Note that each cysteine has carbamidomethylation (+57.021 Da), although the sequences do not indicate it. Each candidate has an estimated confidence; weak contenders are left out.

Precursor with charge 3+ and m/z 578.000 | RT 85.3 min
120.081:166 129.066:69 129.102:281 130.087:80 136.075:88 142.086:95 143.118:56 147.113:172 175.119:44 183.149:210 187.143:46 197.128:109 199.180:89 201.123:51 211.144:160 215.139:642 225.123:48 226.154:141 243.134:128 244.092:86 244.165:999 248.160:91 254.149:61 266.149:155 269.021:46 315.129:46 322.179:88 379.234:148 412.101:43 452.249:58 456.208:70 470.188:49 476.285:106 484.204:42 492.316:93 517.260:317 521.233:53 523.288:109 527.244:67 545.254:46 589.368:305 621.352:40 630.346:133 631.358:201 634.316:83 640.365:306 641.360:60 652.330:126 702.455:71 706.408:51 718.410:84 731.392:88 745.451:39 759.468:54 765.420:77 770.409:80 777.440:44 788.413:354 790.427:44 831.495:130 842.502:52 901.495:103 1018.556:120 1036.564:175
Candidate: EIPLPPALLGTLGTDPK 0.99
PTMs: none; Molecular formula: C80H134N18O24; Backbone bonds with an ion: 10 of 16; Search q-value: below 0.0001; Observed mass: 1730.978 Da; Residues the ladder does not order: E1-I2, P3-L4, P5-A7, G13-D15
Interpreted peaks:
m/z 129.102: y1-H2O+
m/z 130.087: y1-NH3+
m/z 147.113: y1+
m/z 183.149: internal IP-CO
m/z 211.144: internal IP
m/z 215.139: a2+
m/z 225.123: b2-H2O+
m/z 226.154: y2-H2O+
m/z 243.134: b2+
m/z 244.165: y2+
m/z 266.149: internal PPA
m/z 322.179: b3-H2O+
m/z 379.234: internal LPPA
m/z 476.285: internal PLPPA
m/z 492.316: internal PPALL
m/z 517.260: y5+
m/z 589.368: internal PLPPAL
m/z 630.346: y6+
m/z 631.358: y13-H2O++
m/z 640.365: y13++
m/z 718.410: b7+
m/z 731.392: y7+
m/z 770.409: y8-H2O+
m/z 788.413: y8+
m/z 831.495: b8+
m/z 901.495: y9+

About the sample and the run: This sample is of Nasonia vitripennis origin. Digestion of the proteins employed trypsin. Spectrometer: Q Exactive HF.